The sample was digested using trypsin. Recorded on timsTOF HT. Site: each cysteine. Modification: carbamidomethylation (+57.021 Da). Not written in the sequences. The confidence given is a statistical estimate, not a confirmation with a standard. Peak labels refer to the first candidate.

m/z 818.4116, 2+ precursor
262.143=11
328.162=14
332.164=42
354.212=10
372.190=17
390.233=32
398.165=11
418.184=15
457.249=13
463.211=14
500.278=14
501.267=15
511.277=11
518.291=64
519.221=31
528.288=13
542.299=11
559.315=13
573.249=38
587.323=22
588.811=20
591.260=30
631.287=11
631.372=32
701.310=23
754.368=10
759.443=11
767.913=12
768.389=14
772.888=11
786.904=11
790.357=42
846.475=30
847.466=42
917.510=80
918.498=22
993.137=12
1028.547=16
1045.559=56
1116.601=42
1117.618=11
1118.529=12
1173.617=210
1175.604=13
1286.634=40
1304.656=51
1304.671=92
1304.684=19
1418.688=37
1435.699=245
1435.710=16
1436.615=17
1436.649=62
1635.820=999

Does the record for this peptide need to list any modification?
No, none.

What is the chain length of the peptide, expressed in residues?
It has 15 residues.

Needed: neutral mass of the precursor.
1634.809 Da = 2 × (m/z − 1.00728).

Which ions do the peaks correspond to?
y2 262.143; int GAQA 328.162; b3 332.164; int QKD 372.190; y3 390.233; b4 463.211; y4-18 500.278; y4-17 501.267; y4 518.291; b6-18 573.249; y11^2 587.323; b6 591.260; y5 631.372; b7-18 701.310; y6 759.443; b8 790.357; y7 846.475; y8 917.510; y9-17 1028.547; y9 1045.559; y10 1116.601; b11 1118.529; y11 1173.617; y12-18 1286.634; y12 1304.656; y13-17 1418.688; y13 1435.699; p 1635.820

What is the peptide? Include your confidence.
* TVMMGAQASQIQKDK	0.99

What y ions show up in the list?
y2, y3, y4, y5, y6, y7, y8, y9, y10, y11, y12 and y13.

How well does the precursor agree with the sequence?
The error is -2.1 ppm relative to the theoretical m/z of 818.4133.

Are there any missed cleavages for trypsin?
The peptide has 1, after K13.